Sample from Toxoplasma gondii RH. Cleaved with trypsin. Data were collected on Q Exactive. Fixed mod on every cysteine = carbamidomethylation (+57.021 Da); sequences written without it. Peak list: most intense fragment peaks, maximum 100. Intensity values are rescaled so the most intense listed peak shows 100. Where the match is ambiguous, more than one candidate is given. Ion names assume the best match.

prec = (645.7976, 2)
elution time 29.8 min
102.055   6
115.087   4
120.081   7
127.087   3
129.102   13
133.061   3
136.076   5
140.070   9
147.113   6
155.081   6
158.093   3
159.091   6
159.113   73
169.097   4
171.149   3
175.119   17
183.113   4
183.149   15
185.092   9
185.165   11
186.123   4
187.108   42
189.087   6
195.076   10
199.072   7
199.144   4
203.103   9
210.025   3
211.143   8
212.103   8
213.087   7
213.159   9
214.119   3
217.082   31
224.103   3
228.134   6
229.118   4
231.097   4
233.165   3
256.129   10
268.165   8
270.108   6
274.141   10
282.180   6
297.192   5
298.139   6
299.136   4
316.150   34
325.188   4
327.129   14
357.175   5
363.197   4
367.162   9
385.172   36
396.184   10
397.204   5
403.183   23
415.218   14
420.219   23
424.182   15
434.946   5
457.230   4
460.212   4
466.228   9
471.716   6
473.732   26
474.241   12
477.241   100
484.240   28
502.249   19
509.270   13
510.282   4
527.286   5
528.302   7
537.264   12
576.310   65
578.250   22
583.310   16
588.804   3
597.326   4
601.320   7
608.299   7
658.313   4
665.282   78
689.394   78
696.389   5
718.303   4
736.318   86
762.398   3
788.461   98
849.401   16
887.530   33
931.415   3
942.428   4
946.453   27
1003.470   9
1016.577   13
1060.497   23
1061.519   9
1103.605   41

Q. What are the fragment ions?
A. 175.119 is y1 +R | 578.250 is y4 +GCW | 665.282 is y5 +S | 736.318 is y6 +A | 849.401 is y7 +L | 946.453 is y8 +P | 473.732 is y8 2+ | 1003.470 is y9 +G | 1060.497 is y10 +G | 231.097 is b2 +ET | 158.093 is y1-NH3 | 718.303 is y6-H2O | 213.087 is b2-H2O | 270.108 is b3-H2O | 327.129 is b4-H2O | 424.182 is b5-H2O | 537.264 is b6-H2O | 608.299 is b7-H2O | 102.055 is a1 | 203.103 is a2 | 212.103 is int(GGP) | 268.165 is int(GPL) | 282.180 is int(PLA) | 325.188 is int(GGPL) | 159.091 is imm(W)

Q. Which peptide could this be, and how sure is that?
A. {"ETGGPLASGCWR": "very strong"}
Probably co-isolated: SVSEVVLVGGSTR, 2+, precursor 645.36. Ions: 187.108 is b2 | 274.141 is b3 | 363.197 is y3 | 403.183 is b4 | 420.219 is y4 | 477.241 is y5 | 502.249 is b5 | 576.310 is y6 | 601.320 is b6 | 689.394 is y7 | 788.461 is y8 | 887.530 is y9 | 1016.577 is y10 | 1103.605 is y11